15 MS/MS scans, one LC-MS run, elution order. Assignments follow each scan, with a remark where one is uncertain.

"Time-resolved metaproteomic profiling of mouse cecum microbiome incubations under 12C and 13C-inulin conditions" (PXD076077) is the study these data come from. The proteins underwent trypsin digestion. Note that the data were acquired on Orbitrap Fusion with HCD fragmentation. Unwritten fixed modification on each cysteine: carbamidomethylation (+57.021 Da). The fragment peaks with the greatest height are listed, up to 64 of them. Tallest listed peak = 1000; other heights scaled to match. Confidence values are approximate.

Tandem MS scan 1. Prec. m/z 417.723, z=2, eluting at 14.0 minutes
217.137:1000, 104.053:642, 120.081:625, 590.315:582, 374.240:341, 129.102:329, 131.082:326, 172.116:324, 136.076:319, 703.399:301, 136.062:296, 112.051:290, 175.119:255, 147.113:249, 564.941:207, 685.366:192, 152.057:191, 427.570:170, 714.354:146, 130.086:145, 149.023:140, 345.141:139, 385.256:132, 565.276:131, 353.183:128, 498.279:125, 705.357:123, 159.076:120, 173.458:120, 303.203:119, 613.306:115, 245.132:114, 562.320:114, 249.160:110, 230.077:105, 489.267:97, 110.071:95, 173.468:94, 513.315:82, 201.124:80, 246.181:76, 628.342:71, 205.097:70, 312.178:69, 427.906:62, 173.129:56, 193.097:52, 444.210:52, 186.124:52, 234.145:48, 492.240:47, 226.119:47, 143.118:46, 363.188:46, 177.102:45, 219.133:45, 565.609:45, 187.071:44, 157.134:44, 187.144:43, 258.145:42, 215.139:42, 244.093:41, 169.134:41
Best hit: MLTDAGVK
Chance of being right: 99%
Formula: C35H63N9O12S
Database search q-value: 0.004
Precursor neutral mass: 833.431 Da
Fragment ions: 147.113 [y1 +K], 246.181 [y2 +V], 303.203 [y3 +G], 374.240 [y4 +A], 489.267 [y5 +D], 590.315 [y6 +T], 703.399 [y7 +L], 245.132 [b2 +ML], 129.102 [y1-H2O], 130.086 [y1-NH3], 217.137 [a2], 244.093 [internal-DAG], 345.141 [internal-TDAG], 104.053 [M immonium]

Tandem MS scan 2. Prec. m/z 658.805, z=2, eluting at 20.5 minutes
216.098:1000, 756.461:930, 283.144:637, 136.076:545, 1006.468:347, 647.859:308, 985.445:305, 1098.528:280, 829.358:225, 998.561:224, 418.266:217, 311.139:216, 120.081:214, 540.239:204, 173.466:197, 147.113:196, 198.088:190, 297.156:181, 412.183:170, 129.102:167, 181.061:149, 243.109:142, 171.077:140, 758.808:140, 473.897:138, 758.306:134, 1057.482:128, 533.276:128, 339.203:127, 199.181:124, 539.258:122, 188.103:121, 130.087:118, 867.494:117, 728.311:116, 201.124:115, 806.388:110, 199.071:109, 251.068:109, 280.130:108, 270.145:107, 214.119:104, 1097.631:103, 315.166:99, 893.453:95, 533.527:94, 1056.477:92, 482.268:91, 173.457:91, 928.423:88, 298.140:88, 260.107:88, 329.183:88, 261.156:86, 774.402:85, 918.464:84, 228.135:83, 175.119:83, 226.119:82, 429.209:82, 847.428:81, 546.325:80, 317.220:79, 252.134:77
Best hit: YFAETDETVNK
Chance of being right: 65%
Competing matches: anything else [35%]
Precursor neutral mass: 1315.595 Da
Fragment ions: 147.113 [y1 +K], 261.156 [y2 +N], 806.388 [y7], 1006.468 [y9 +AE], 311.139 [b2 +YF], 129.102 [y1-H2O], 130.087 [y1-NH3], 283.144 [a2], 297.156 [internal-TVN-H2O], 315.166 [internal-TVN], 120.081 [F immonium], 136.076 [Y immonium]

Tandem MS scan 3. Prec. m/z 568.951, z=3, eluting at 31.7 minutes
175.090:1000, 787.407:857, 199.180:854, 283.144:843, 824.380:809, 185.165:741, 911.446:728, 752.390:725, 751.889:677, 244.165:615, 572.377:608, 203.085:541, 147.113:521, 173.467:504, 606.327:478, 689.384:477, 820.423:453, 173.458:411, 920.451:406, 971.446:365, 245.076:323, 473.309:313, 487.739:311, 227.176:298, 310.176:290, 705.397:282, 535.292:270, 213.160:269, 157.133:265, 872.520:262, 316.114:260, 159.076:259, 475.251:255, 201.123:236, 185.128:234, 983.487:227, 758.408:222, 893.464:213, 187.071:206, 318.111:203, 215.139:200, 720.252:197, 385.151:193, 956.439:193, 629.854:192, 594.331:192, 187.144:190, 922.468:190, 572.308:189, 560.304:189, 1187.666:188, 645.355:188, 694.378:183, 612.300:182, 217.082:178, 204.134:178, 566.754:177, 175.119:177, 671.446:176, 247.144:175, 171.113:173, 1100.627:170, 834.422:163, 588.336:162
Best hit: MADEASDLSNVVTKPK
Chance of being right: 90%
Formula: C71H121N19O27S
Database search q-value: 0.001
Precursor neutral mass: 1703.831 Da
Fragment ions: 147.113 [y1 +K], 244.165 [y2 +P], 473.309 [y4 +TK], 572.377 [y5 +V], 671.446 [y6 +V], 872.520 [y8 +SN], 1100.627 [y10 +DL], 1187.666 [y11 +S], 594.331 [y11++], 629.854 [y12++ +A], 694.378 [y13++ +E], 751.889 [y14++ +D], 787.407 [y15++ +A], 203.085 [b2 +MA], 318.111 [b3 +D], 720.252 [b7], 175.090 [a2], 316.114 [internal-ADE], 752.390 [y14++ iso1]

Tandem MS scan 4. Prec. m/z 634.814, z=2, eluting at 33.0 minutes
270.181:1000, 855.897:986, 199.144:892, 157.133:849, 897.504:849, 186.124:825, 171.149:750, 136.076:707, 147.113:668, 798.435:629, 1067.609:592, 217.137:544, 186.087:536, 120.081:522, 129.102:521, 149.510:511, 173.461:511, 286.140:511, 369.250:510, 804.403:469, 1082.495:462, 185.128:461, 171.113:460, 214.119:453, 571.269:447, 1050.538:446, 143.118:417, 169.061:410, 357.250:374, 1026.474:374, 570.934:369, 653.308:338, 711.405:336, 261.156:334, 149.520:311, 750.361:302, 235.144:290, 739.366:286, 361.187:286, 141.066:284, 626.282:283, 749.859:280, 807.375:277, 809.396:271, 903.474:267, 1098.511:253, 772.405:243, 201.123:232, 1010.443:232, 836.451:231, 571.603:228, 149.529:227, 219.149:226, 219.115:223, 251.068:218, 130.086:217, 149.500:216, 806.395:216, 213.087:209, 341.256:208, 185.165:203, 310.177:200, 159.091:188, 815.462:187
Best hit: VADM[+15.9949]AYDIINK
Chance of being right: 70%
Competing matches: anything else [30%]
Precursor neutral mass: 1267.613 Da
Fragment ions: 147.113 [y1 +K], 261.156 [y2 +N], 836.451 [y7], 1098.511 [y9 +DM[+15.9949]], 171.113 [b2 +VA], 286.140 [b3 +D], 129.102 [y1-H2O], 130.086 [y1-NH3], 143.118 [a2], 136.076 [Y immonium]

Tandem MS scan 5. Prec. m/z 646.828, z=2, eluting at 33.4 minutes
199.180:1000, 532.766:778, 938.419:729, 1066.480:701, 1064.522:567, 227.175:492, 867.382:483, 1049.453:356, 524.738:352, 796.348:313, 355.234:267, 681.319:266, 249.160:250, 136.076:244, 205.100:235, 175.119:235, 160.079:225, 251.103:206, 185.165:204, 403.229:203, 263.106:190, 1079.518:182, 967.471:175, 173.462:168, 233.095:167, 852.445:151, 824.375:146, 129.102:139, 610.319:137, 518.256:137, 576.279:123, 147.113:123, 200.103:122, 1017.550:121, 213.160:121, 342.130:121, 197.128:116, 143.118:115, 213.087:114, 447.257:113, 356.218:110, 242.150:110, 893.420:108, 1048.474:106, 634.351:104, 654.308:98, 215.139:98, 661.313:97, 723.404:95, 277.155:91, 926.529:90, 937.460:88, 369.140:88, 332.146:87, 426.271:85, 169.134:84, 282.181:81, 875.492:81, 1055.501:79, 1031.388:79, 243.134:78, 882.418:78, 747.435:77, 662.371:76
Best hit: LIQAADYDVER
Chance of being right: 99%
Formula: C56H89N15O20
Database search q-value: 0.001
Precursor neutral mass: 1291.641 Da
Fragment ions: 175.119 [y1 +R], 403.229 [y3 +VE], 518.256 [y4 +D], 681.319 [y5 +Y], 796.348 [y6 +D], 867.382 [y7 +A], 938.419 [y8 +A], 1066.480 [y9 +Q], 227.175 [b2 +LI], 355.234 [b3 +Q], 426.271 [b4 +A], 1048.474 [y9-H2O], 1049.453 [y9-NH3], 524.738 [y9-H2O++], 199.180 [a2], 200.103 [internal-QA], 242.150 [internal-IQ], 136.076 [Y immonium]

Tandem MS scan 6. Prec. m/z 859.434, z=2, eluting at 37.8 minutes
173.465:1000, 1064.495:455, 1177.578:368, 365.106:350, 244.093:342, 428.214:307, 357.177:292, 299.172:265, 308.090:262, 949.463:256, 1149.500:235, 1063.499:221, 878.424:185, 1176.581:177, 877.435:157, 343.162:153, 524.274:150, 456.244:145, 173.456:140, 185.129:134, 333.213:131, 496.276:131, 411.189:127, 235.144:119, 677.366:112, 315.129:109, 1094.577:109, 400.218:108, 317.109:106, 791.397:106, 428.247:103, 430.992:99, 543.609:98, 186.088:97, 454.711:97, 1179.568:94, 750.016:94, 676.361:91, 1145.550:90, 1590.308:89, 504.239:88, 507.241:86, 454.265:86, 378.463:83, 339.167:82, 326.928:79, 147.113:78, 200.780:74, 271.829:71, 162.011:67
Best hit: LANEILDASN[+0.9840]NTGASVK
Chance of being right: 90%
Competing matches: LANEILDASNN[+0.9840]TGASVK [5%]
The fragments leave the site open.
Formula: C71H120N20O29
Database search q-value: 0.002
Precursor neutral mass: 1716.853 Da
Fragment ions, assuming the first: 147.113 [y1 +K], 333.213 [y3 +SV], 676.361 [y7], 791.397 [y8 +N[+0.9840]], 878.424 [y9 +S], 949.463 [y10 +A], 1064.495 [y11 +D], 1177.578 [y12 +L], 185.129 [b2 +LA], 299.172 [b3 +N], 428.214 [b4 +E], 411.189 [b4-NH3], 524.274 [b5-NH3], 400.218 [a4], 315.129 [internal-ANE], 317.109 [internal-SN[+0.9840]N], 339.167 [internal-NEI-H2O], 357.177 [internal-NEI]

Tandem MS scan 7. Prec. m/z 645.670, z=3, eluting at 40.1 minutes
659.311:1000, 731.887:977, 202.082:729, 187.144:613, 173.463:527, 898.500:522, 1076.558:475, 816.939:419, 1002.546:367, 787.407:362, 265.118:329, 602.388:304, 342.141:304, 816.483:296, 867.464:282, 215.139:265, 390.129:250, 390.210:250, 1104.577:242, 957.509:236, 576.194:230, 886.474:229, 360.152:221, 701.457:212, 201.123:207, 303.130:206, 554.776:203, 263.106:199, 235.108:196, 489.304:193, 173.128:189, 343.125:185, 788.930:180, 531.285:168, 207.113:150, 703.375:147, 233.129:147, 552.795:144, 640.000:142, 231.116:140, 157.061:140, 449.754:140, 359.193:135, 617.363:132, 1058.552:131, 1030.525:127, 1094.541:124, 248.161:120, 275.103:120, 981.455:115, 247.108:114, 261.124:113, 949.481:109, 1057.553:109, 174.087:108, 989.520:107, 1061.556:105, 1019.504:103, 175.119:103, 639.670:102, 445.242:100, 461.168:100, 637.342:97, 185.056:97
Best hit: SNTGIGSTIFAVKPGDGSAR
Chance of being right: 99%
Formula: C82H135N25O29
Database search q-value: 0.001
Precursor neutral mass: 1933.988 Da
Fragment ions: 175.119 [y1 +R], 390.210 [y4 +GSA], 659.311 [y7 +PGD], 787.407 [y8 +K], 886.474 [y9 +V], 957.509 [y10 +A], 1104.577 [y11 +F], 552.795 [y11++], 703.375 [y14++ +STI], 731.887 [y15++ +G], 816.939 [y17++ +GI], 867.464 [y18++ +T], 202.082 [b2 +SN], 303.130 [b3 +T], 360.152 [b4 +G], 185.056 [b2-NH3], 342.141 [b4-H2O], 343.125 [b4-NH3], 174.087 [a2], 639.670 [precursor-H2O+++], 640.000 [precursor-NH3+++], 187.144 [internal-TI-CO], 215.139 [internal-TI], 359.193 [internal-IGST]

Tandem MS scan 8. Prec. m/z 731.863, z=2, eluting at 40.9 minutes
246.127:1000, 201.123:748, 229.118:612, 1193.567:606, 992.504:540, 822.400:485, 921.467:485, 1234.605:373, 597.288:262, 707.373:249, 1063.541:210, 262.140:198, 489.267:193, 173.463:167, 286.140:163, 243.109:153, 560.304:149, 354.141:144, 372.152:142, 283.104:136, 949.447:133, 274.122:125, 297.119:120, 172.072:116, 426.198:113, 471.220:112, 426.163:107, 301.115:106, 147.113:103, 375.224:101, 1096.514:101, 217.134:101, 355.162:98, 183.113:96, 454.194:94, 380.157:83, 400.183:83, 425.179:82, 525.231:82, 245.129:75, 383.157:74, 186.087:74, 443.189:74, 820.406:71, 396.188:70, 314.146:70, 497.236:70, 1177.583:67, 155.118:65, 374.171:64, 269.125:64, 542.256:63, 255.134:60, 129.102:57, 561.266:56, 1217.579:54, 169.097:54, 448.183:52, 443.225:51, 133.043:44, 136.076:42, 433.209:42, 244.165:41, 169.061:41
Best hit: not identified
Precursor neutral mass: 1461.711 Da

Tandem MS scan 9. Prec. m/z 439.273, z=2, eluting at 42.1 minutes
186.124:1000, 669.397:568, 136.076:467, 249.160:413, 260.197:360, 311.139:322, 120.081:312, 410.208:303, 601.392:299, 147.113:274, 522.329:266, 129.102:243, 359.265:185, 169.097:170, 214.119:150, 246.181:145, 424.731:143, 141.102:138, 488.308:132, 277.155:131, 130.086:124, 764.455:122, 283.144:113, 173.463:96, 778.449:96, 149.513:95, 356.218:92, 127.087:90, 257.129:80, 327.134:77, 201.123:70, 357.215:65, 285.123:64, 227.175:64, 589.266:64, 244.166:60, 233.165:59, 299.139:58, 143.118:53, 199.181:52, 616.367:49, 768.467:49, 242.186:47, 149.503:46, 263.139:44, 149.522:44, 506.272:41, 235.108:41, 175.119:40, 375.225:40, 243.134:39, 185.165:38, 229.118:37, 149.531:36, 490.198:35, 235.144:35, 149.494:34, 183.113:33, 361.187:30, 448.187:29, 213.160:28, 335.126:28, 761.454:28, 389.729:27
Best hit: LYILEVK
Chance of being right: 40%
Competing matches: IYLLEVK [40%]; YLLELVK [10%]; LYLIIDK [10%]
Precursor neutral mass: 876.531 Da
Fragment ions, assuming the first: 147.113 [y1 +K], 246.181 [y2 +V], 375.225 [y3 +E], 488.308 [y4 +L], 601.392 [y5 +I], 764.455 [y6 +Y], 277.155 [b2 +LY], 129.102 [y1-H2O], 130.086 [y1-NH3], 357.215 [y3-H2O], 249.160 [a2], 356.218 [internal-ILE], 136.076 [Y immonium]

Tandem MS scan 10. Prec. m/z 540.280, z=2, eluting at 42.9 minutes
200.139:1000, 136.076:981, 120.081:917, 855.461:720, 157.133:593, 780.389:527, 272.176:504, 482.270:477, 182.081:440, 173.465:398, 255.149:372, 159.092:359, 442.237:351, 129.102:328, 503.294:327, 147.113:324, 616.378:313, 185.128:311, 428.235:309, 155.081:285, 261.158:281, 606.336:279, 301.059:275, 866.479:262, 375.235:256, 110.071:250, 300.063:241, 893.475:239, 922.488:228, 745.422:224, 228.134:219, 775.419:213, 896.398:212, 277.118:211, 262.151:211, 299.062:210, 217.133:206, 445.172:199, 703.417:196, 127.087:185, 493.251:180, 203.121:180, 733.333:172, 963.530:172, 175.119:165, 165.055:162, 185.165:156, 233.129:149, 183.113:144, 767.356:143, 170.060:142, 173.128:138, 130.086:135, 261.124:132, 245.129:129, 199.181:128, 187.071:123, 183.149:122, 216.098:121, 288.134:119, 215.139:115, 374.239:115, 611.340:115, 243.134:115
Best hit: WLDAGYLNK
Chance of being right: 85%
Competing matches: EGFELQLSR selected as M+1 [5%]
Another sequence also explains some of the peaks.
Formula: C51H74N12O14
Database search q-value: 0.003
Precursor neutral mass: 1078.545 Da
Fragment ions, assuming the first: 147.113 [y1 +K], 261.158 [y2 +N], 374.239 [y3 +L], 780.389 [y7], 893.475 [y8 +L], 129.102 [y1-H2O], 130.086 [y1-NH3], 272.176 [a2], 136.076 [Y immonium], 159.092 [W immonium]

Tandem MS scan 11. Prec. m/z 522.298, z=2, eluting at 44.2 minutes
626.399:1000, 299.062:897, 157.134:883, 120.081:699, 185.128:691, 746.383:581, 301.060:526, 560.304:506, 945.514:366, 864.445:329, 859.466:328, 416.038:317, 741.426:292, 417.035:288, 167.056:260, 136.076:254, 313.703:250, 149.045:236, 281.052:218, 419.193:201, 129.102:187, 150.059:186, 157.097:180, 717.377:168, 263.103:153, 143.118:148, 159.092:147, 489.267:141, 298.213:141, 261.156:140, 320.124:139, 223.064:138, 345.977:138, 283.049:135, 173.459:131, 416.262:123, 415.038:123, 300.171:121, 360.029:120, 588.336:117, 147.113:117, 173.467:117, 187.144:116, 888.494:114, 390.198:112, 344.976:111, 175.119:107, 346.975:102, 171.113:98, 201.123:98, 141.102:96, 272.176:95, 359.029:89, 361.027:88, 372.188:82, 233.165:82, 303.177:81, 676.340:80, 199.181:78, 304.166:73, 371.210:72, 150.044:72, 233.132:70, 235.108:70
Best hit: ALLWAVENK
Chance of being right: 99%
Formula: C49H78N12O13
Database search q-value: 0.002
Precursor neutral mass: 1042.581 Da
Fragment ions: 147.113 [y1 +K], 261.156 [y2 +N], 390.198 [y3 +E], 489.267 [y4 +V], 560.304 [y5 +A], 746.383 [y6 +W], 859.466 [y7 +L], 185.128 [b2 +AL], 298.213 [b3 +L], 129.102 [y1-H2O], 372.188 [y3-H2O], 157.134 [a2], 371.210 [internal-LWA], 159.092 [W immonium]

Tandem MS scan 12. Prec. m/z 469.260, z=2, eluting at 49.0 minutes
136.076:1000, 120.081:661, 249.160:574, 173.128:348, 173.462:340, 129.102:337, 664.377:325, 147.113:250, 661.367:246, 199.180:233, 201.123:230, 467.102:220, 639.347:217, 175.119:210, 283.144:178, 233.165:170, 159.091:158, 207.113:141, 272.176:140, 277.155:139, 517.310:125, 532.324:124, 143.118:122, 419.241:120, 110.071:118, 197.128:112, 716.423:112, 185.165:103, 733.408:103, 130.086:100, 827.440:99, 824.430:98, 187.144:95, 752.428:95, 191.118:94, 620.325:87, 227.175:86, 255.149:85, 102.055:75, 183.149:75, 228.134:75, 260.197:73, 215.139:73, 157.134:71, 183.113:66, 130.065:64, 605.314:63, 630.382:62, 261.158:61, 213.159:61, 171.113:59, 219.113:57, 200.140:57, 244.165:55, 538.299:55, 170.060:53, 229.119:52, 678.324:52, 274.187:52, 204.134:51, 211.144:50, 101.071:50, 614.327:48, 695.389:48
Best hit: LYQ[+0.9840]IFPR
Chance of being right: 45%
Competing matches: IYQ[+0.9840]IFPR [45%]
Mass alone cannot separate the I and L versions.
Precursor neutral mass: 936.505 Da
Fragment ions, assuming the first: 175.119 [y1 +R], 419.241 [y3 +FP], 532.324 [y4 +I], 661.367 [y5 +Q[+0.9840]], 824.430 [y6 +Y], 277.155 [b2 +LY], 255.149 [y2-NH3], 249.160 [a2], 120.081 [F immonium], 136.076 [Y immonium]

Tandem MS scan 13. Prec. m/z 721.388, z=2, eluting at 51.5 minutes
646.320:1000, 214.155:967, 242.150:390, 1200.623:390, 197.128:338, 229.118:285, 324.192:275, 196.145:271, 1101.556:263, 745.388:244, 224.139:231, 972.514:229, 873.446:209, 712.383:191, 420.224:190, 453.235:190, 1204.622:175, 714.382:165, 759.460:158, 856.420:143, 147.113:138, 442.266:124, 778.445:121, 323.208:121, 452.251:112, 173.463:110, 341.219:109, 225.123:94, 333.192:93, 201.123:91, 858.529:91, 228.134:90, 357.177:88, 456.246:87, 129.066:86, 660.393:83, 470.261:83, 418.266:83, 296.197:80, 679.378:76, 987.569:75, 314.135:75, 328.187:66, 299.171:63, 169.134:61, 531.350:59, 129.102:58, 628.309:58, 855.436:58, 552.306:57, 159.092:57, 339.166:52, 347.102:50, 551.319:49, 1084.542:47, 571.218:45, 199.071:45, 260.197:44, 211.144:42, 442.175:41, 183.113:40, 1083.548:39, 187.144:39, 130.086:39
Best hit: no confident match
Precursor neutral mass: 1440.761 Da

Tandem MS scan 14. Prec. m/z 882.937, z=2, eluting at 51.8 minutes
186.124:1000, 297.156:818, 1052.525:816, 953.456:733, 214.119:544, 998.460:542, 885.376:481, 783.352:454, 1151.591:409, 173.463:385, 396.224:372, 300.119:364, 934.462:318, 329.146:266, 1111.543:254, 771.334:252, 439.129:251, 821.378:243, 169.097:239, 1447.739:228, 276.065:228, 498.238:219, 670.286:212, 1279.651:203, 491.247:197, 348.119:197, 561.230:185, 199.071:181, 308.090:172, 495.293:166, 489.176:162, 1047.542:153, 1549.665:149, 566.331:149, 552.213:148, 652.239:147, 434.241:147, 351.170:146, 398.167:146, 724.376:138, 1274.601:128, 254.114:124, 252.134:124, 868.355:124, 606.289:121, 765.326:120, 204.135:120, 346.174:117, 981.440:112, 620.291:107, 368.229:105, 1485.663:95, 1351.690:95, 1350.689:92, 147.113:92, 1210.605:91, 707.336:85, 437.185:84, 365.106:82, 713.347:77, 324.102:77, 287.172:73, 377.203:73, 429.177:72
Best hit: DTTPAQVIAVYN[+0.9840]NTEK
Chance of being right: 35%
Competing matches: DTTPAQIVAVYN[+0.9840]NTEK [35%]; anything else [30%]
These differ by one swap of neighbours.
Precursor neutral mass: 1763.859 Da
Fragment ions, assuming the first: 147.113 [y1 +K], 377.203 [y3 +TE], 491.247 [y4 +N], 1052.525 [y9], 1151.591 [y10 +V], 1279.651 [y11 +Q], 1350.689 [y12 +A], 1447.739 [y13 +P], 724.376 [y13++], 713.347 [b7], 199.071 [b2-H2O], 300.119 [b3-H2O], 297.156 [internal-PAQ], 396.224 [internal-PAQV], 1351.690 [y12 iso1]

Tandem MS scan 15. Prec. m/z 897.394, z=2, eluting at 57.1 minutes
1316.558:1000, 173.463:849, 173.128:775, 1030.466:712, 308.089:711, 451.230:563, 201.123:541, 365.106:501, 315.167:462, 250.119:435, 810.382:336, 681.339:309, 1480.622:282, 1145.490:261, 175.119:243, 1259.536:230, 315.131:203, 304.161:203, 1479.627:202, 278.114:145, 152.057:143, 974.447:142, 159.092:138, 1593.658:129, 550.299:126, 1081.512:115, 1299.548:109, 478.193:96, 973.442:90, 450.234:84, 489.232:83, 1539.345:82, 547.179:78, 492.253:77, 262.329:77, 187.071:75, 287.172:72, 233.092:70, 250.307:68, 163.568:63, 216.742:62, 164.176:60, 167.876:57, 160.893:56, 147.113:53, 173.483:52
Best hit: unidentified
Precursor neutral mass: 1792.773 Da